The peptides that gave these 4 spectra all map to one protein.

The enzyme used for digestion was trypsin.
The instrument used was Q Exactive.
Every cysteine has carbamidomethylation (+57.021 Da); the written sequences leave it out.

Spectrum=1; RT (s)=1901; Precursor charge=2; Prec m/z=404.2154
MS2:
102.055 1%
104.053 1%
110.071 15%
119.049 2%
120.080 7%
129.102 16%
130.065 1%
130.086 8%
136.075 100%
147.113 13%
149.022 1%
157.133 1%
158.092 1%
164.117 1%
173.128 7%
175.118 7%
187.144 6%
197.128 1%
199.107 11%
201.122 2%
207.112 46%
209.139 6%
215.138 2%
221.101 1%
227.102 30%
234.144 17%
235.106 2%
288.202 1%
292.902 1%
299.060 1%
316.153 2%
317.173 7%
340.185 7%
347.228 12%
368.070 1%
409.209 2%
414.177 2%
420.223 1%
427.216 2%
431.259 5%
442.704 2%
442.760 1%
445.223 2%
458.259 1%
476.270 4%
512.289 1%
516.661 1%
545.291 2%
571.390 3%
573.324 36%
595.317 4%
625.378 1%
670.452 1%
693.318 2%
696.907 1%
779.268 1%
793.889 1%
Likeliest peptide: AYPELSK (99%)
Matched peaks: [(147.11, "y1"), (234.14, "y2"), (347.23, "y3"), (476.27, "y4"), (573.32, "y5"), (235.11, "b2"), (129.10, "y1-H2O"), (130.09, "y1-NH3"), (458.26, "y4-H2O"), (207.11, "a2"), (173.13, "int(LS-CO)"), (199.11, "int(PE-CO)"), (201.12, "int(LS)"), (227.10, "int(PE)"), (340.19, "int(PEL)"), (427.22, "int(PELS)"), (102.06, "imm(E)"), (136.08, "imm(Y)")]

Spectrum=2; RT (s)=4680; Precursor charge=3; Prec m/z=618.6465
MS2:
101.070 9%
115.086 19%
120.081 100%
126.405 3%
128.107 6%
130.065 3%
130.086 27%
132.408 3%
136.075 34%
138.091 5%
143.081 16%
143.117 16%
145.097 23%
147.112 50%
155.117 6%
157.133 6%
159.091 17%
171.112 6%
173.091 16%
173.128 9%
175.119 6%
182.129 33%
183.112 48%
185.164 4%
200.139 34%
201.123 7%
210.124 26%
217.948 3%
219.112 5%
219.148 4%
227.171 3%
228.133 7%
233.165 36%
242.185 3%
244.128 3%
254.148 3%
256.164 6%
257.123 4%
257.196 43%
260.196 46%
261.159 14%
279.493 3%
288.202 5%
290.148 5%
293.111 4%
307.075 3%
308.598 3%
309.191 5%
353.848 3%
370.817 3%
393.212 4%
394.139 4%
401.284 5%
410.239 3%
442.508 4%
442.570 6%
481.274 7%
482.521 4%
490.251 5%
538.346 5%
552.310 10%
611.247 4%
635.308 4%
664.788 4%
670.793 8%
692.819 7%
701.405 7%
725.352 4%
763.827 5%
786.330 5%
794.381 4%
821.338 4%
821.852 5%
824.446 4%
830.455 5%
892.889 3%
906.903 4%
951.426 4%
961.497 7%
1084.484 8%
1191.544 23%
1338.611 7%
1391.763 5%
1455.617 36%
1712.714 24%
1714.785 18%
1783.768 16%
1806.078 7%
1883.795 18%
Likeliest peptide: LFAALFDDMEYHILR (99%)
Matched peaks: [(175.12, "y1"), (288.20, "y2"), (401.28, "y3"), (538.35, "y4"), (701.41, "y5"), (830.46, "y6"), (961.50, "y7"), (1191.54, "y9"), (1338.61, "y10"), (261.16, "b2"), (233.17, "a2"), (256.16, "int(AAL)"), (290.15, "int(FAA)"), (120.08, "imm(F)"), (136.08, "imm(Y)")]

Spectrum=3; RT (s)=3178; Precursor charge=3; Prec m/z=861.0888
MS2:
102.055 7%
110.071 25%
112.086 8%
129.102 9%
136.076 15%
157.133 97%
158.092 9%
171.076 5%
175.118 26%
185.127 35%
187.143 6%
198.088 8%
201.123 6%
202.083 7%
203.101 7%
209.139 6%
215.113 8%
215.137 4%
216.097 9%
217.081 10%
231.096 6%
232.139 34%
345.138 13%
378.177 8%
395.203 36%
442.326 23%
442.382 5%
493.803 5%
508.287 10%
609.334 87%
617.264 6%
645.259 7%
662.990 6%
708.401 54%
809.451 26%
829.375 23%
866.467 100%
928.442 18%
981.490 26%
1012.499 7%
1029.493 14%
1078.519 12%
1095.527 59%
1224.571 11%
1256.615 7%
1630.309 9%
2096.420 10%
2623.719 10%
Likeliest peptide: ALSEQYHVTINTENDGTVTIYGR (99%)
Matched peaks: [(175.12, "y1"), (232.14, "y2"), (395.20, "y3"), (508.29, "y4"), (609.33, "y5"), (708.40, "y6"), (809.45, "y7"), (866.47, "y8"), (981.49, "y9"), (1095.53, "y10"), (1224.57, "y11"), (185.13, "b2"), (829.38, "b7"), (928.44, "b8"), (1029.49, "b9"), (1256.62, "b11"), (158.09, "y1-NH3"), (215.11, "y2-NH3"), (378.18, "y3-NH3"), (1078.52, "y10-NH3"), (157.13, "a2"), (187.14, "int(TI-CO)"), (198.09, "int(NT-H2O)"), (201.12, "int(LS)"), (203.10, "int(TE-CO)"), (215.14, "int(TI)"), (216.10, "int(NT)"), (217.08, "int(SE)"), (231.10, "int(TE)"), (345.14, "int(SEQ)"), (102.06, "imm(E)"), (110.07, "imm(H)"), (112.09, "imm(R-NH3)"), (136.08, "imm(Y)")]

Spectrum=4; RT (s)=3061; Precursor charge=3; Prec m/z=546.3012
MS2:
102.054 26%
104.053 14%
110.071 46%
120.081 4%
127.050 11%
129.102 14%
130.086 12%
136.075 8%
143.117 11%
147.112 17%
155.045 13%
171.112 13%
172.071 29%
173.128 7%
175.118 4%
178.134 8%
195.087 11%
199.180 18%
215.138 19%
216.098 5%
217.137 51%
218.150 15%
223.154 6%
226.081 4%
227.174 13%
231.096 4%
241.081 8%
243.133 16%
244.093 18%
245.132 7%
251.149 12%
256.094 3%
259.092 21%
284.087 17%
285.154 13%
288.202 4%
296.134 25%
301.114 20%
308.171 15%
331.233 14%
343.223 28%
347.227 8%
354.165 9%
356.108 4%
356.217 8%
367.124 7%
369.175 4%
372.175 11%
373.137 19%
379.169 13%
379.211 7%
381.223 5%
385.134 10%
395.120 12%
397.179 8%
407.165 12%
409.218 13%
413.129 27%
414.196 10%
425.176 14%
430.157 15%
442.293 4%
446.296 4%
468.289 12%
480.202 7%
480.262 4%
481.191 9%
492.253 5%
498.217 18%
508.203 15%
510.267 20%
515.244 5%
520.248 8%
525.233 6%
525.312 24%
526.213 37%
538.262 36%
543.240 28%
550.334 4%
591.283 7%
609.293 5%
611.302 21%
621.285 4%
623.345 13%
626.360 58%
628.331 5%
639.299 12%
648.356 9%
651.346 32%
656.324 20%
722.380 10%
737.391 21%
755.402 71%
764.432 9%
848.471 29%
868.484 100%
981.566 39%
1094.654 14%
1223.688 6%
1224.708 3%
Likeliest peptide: IGNEELILETGHLAK (99%)
Matched peaks: [(147.11, "y1"), (218.15, "y2"), (331.23, "y3"), (468.29, "y4"), (525.31, "y5"), (626.36, "y6"), (755.40, "y7"), (868.48, "y8"), (981.57, "y9"), (1094.65, "y10"), (1223.69, "y11"), (171.11, "b2"), (285.15, "b3"), (414.20, "b4"), (543.24, "b5"), (656.32, "b6"), (129.10, "y1-H2O"), (130.09, "y1-NH3"), (737.39, "y7-H2O"), (525.23, "b5-H2O"), (526.21, "b5-NH3"), (639.30, "b6-NH3"), (143.12, "a2"), (515.24, "a5"), (628.33, "a6"), (296.13, "int(TGH)"), (301.11, "int(GNE)"), (308.17, "int(GHL)"), (354.17, "int(EEL-H2O)"), (356.22, "int(ELI)"), (372.18, "int(EEL)"), (373.14, "int(NEE)"), (409.22, "int(TGHL)"), (425.18, "int(ETGH)"), (430.16, "int(GNEE)"), (102.05, "imm(E)"), (110.07, "imm(H)")]

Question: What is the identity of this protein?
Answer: Polyribonucleotide nucleotidyltransferase (pnp, A0AA87NT67, Treponema medium).

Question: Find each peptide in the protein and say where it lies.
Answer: IGNEELILETGHLAK (9-23), AYPELSK (248-254), LFAALFDDMEYHILR (291-305), ALSEQYHVTINTENDGTVTIYGR (576-598).

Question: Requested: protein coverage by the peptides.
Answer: covered=60; length=700 residues; coverage=9%